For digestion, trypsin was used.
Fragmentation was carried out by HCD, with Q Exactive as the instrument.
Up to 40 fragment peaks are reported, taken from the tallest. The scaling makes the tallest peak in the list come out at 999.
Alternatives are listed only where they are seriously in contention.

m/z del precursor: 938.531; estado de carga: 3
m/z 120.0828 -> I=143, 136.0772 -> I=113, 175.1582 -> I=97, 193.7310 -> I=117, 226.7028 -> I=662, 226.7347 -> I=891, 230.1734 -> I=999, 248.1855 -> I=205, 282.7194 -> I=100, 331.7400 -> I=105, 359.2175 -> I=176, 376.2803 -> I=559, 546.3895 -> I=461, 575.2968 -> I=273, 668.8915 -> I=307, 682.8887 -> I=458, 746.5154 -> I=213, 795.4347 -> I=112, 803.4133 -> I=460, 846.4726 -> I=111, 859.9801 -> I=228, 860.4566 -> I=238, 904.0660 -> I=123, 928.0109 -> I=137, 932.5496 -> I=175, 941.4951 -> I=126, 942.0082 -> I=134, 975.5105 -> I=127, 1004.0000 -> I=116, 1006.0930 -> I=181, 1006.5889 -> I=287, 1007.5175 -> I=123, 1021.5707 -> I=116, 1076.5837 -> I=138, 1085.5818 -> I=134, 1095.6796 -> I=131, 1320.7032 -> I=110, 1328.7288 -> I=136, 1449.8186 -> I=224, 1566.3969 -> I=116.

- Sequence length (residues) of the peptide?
  It has 18 residues.

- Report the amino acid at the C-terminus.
  Lysine [K].

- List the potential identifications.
  [+229.1629]-ESEIDGFK[+229.1629]PQEYWTVGIK[+229.1629]
Match probability: 99%

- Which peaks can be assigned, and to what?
  120.0828 [imm(F)] | 136.0772 [imm(Y)] | 230.1734 [cleaved tag] | 359.2175 [b1] | 376.2803 [y1] | 546.3895 [y3] | 575.2968 [b3] | 682.8887 [b8(2+)] | 746.5154 [y5] | 795.4347 [b10(2+)] | 803.4133 [b5] | 859.9801 [b11(2+)] | 860.4566 [b6] | 904.0660 [y11(2+)] | 932.5496 [parent-18(3+)] | 941.4951 [b12(2+)] | 942.0082 [b12(2+) 13C] | 1006.0930 [y13(2+)] | 1006.5889 [y13(2+) 13C] | 1007.5175 [b7] | 1076.5837 [b14-17(2+)] | 1095.6796 [y7] | 1449.8186 [y10]

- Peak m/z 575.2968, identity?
  The peak at m/z 575.2968 belongs to b3, i.e. the first 3 residues (ESE), charge 1+.

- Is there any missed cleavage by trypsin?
  None were missed.

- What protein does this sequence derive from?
  DNA topoisomerase (At4g31210, F4JRX3), residues 655 to 672 (shared; other genes: 4).